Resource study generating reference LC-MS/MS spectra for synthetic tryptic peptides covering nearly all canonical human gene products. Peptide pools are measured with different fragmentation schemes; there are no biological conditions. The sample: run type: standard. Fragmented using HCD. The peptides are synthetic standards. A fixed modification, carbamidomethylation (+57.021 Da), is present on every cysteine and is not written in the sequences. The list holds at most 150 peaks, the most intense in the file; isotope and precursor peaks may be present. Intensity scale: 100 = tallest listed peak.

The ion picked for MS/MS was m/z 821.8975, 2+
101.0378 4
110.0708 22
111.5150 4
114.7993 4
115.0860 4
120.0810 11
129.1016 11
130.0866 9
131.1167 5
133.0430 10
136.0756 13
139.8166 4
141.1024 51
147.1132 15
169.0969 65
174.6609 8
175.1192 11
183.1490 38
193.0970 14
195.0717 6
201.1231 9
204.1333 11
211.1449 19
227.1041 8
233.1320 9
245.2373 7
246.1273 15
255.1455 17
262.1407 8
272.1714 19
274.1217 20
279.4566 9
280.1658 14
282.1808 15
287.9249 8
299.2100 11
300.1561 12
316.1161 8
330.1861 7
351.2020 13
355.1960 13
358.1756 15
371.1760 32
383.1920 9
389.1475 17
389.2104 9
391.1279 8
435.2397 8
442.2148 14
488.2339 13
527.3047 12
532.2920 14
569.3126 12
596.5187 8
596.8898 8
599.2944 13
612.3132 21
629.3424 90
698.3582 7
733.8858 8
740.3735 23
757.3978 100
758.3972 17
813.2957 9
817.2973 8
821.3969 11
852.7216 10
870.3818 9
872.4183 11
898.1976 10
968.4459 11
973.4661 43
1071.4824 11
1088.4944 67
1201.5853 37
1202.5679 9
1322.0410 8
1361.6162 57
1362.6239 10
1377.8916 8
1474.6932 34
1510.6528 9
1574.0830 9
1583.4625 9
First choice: APLCLDTDQPPYPR
Match probability: 0.99
Modified residues: only the fixed ones | Calculated monoisotopic mass: 1641.7821 Da | Explained intensity: 65% | Bonds covered: 12 of 13 | Observed mass: 1641.780 Da
Fragment assignments: 133.0430 = imm. C(cam), 136.0756 = imm. Y, 141.1024 = a(2), 169.0969 = b(2), 175.1192 = y(1), 183.1490 = internal PL-CO, 211.1449 = internal PL, 246.1273 = internal LC-CO, 255.1455 = y(2)-NH3, 272.1714 = y(2), 274.1217 = internal LC, 282.1808 = b(3), 358.1756 = internal PPY, 371.1760 = internal PLC, 389.1475 = internal CLD, 435.2397 = y(3), 442.2148 = b(4), 532.2920 = y(4), 612.3132 = y(5)-NH3, 629.3424 = y(5), 740.3735 = y(6)-NH3, 757.3978 = y(6), 758.3972 = y(6) isotope, 872.4183 = y(7), 973.4661 = y(8), 1071.4824 = y(9)-NH3, 1088.4944 = y(9), 1201.5853 = y(10), 1361.6162 = y(11), 1362.6239 = y(11) isotope, 1474.6932 = y(12)